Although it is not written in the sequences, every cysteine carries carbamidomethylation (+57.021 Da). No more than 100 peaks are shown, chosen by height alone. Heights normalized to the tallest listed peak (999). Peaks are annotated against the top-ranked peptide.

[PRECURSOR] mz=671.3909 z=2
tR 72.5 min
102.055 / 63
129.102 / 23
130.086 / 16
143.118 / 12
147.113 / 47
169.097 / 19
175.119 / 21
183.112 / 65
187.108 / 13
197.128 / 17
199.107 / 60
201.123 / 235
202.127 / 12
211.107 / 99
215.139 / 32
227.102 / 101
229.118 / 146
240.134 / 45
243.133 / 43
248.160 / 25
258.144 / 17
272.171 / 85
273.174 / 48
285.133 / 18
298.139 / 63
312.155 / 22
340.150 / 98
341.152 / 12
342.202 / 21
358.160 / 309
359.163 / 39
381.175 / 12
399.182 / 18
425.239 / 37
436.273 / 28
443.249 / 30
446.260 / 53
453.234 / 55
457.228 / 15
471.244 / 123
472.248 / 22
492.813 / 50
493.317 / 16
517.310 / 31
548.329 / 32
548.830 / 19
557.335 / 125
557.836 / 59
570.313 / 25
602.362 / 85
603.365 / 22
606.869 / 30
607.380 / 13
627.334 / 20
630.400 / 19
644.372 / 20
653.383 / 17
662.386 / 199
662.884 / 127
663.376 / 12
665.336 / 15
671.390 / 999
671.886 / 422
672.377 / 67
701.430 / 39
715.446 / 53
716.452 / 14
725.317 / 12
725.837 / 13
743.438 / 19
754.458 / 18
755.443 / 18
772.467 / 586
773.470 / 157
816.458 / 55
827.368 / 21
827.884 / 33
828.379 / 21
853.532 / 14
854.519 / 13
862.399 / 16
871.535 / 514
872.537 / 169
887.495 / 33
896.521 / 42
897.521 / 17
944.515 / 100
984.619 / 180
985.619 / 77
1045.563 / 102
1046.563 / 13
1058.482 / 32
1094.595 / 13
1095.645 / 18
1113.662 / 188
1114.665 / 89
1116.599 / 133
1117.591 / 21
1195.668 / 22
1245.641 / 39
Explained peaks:
102.055 → a1
129.102 → y1-18
130.086 → y1-17
147.113 → y1
199.107 → int PT
201.123 → a2
202.127 → a2+i
211.107 → b2-18
215.139 → int EI-28
229.118 → b2
243.133 → int EI
248.160 → y2
340.150 → b3-18
341.152 → b3-18+i
342.202 → int VEI
358.160 → b3
359.163 → b3+i
436.273 → y8^2
443.249 → a4
446.260 → y4
453.234 → b4-18
471.244 → b4
472.248 → b4+i
492.813 → y9^2
493.317 → y9^2+i
548.329 → y10-18^2
548.830 → y10-18^2+i
557.335 → y10^2
557.836 → y10^2+i
570.313 → b5
602.362 → y5
603.365 → y5+i
606.869 → y11^2
627.334 → b6
662.386 → prec-18^2
662.884 → prec-18^2+i
671.390 → prec^2
671.886 → prec^2+i
715.446 → y6
716.452 → y6+i
754.458 → y7-18
755.443 → y7-17
772.467 → y7
773.470 → y7+i
853.532 → y8-18
871.535 → y8
872.537 → y8+i
896.521 → b8
897.521 → b8+i
984.619 → y9
985.619 → y9+i
1095.645 → y10-18
1113.662 → y10
1114.665 → y10+i
1195.668 → b11
Sequence: EVEIVGIRPTTK (confident)
Molecular formula: C59H104N16O19
Theoretical neutral mass: 1340.7664 Da
Precursor error: +0.7 ppm
Intensity explained: 79%
Bonds covered: 10 of 11
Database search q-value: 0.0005
Neutral mass: 1340.767 Da
Termini: one end was not made by the enzyme
Residues the ladder does not order: P9-T10

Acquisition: Digested with trypsin. The mass spectrometer used was Orbitrap Exploris 480, with HCD as the fragmentation method.